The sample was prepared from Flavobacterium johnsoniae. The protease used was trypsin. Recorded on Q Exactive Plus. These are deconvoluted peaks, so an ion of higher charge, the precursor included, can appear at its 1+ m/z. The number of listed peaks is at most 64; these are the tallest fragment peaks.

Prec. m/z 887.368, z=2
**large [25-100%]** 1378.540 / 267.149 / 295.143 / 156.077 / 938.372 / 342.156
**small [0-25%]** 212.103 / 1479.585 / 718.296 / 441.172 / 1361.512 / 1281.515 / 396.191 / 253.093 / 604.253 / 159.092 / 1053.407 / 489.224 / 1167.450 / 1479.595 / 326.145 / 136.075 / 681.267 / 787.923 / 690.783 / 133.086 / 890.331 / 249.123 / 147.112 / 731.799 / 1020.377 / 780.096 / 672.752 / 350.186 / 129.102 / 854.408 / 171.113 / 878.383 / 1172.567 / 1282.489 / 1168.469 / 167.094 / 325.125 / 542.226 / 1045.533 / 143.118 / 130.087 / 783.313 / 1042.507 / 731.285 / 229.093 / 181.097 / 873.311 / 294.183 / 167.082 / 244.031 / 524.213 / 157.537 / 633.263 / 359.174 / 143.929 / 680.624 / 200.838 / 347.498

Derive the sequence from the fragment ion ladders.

The precursor ion (m/z 887.368, charge 2+) has a neutral mass of 1772.721 Da.

y ions in order from the C-terminus, measured from water plus a proton (19.018):
y1 156.077: +137.059 = H
y2 342.156: +186.079 = W
y3 489.224: +147.068 = F
y4 604.253: +115.029 = D
y5 718.296: +114.043 = N
y7 938.372: +220.076 = maybe G + Y; order not shown
y8 1053.407: +115.035 = D
y9 1167.450: +114.043 = N
y11 1378.540: +211.090 = maybe N + P; order not shown
y12 1479.595: +101.055 = T
Subtract the last y ion from the whole peptide (MH+): 294.13 = tentatively F + F

b ladder from the N-terminus, baseline proton = 1.007:
b2 295.143: +294.136 = tentatively F + F
b3 396.191: +101.048 = T

That gives [gap 294.136]T[gap 211.090]ND[gap 220.076]NDFWH; these steps do not settle the rest.

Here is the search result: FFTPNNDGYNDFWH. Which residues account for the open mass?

294.136: FF, 294.137 by calculation
211.090: PN, 211.096 by calculation
220.076: GY, 220.085 by calculation
Its calculated mass is 1772.722 Da, and the precursor gives 1772.721.

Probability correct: 99%
Labelled peaks: 136.075: immonium Y; 156.077: y1; 159.092: immonium W; 212.103: int(PN); 229.093: int(NN); 249.123: int(FT); 267.149: a2; 295.143: b2; 326.145: int(PNN); 342.156: y2; 396.191: b3; 441.172: int(PNND); 489.224: y3; 604.253: y4; 681.267: y11-NH3++; 718.296: y5; 731.285: y12-H2O++; 938.372: y7; 1053.407: y8; 1167.450: y9; 1361.512: y11-NH3; 1378.540: y11; 1479.595: y12